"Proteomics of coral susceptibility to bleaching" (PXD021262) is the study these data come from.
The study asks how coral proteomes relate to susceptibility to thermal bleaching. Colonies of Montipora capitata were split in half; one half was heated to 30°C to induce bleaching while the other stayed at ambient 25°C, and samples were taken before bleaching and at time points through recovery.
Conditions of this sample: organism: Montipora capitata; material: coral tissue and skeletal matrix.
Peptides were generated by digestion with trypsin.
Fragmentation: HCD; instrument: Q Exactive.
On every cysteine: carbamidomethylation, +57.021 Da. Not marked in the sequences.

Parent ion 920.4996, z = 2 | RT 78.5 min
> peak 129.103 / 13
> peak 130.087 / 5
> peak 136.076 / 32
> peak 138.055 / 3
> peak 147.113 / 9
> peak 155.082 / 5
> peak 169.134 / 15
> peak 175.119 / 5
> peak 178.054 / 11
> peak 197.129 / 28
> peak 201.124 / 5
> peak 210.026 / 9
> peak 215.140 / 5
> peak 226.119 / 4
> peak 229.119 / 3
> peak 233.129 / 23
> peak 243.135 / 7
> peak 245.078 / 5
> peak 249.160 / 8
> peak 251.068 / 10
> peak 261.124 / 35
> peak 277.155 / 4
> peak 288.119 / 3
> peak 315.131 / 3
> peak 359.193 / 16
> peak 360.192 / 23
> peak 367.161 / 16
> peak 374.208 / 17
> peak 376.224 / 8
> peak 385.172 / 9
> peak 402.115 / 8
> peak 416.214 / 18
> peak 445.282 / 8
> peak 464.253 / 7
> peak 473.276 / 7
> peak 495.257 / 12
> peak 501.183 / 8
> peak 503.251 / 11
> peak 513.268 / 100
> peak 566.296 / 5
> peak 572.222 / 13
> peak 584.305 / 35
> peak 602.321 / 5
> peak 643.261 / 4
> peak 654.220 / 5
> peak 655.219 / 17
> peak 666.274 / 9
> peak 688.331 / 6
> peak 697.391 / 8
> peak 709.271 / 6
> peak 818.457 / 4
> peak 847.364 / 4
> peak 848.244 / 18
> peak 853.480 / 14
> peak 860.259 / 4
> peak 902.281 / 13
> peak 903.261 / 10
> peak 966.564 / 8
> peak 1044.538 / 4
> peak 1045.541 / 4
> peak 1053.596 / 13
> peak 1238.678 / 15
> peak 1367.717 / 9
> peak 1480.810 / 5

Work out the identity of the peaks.
y1 (147.113), y3 (359.193), y4 (416.214), y5 (513.268), y6 (584.305), y7 (697.391), y9 (853.480), y10 (966.564), y11 (1053.596), y13 (1238.678), y14 (1367.717), y15 (1480.810), b2 (197.129), b3 (360.192), b4 (473.276), b5 (602.321), b10 (1044.538), y1-H2O (129.103), y1-NH3 (130.087), y5-H2O (495.257), y6-H2O (566.296), a2 (169.134), a4 (445.282), internal-PG (155.082), internal-SI (201.124), internal-IE-CO (215.140), internal-APG (226.119), internal-PY-CO (233.129), internal-IE (243.135), internal-YI-CO (249.160), internal-PY (261.124), internal-YI (277.155), internal-EGQ (315.131), internal-PGPD (367.161), internal-PYI (374.208), internal-PYIE (503.251), internal-PYIEGQ (688.331), immonium Y (136.076), b10 iso1 (1045.541)

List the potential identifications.
VPYIEGQSIGVIAPGPDK (99%)